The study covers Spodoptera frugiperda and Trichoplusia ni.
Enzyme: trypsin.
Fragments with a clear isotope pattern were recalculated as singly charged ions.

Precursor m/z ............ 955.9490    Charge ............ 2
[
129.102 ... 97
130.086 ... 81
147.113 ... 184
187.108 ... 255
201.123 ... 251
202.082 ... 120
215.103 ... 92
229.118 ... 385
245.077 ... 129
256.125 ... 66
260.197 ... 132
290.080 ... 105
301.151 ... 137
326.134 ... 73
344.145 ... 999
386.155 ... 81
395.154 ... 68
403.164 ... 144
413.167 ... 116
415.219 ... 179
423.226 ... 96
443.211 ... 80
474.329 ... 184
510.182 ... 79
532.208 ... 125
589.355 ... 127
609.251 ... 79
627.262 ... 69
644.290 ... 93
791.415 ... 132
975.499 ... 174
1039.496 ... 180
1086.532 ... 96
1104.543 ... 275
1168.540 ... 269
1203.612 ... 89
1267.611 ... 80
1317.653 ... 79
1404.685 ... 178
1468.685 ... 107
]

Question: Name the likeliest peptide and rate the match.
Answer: VEDVSNVETM[Oxidation]SDDTLIK
Probability: 99%
Alternatives: none found

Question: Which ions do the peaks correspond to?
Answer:
129.102 y1-H2O
130.086 y1-NH3
147.113 y1
187.108 VS internal
201.123 a2
202.082 SN internal
215.103 DV internal
229.118 b2
245.077 ED internal
260.197 y2
301.151 VSN internal
326.134 b3-H2O
344.145 b3
415.219 a4
443.211 b4
474.329 y4
589.355 y5
627.262 b6-NH3
644.290 b6
791.415 y7
975.499 y9-CH4SO
1039.496 y9
1104.543 y10-CH4SO
1168.540 y10
1203.612 y11-CH4SO
1267.611 y11
1317.653 y12-CH4SO
1404.685 y13-CH4SO
1468.685 y13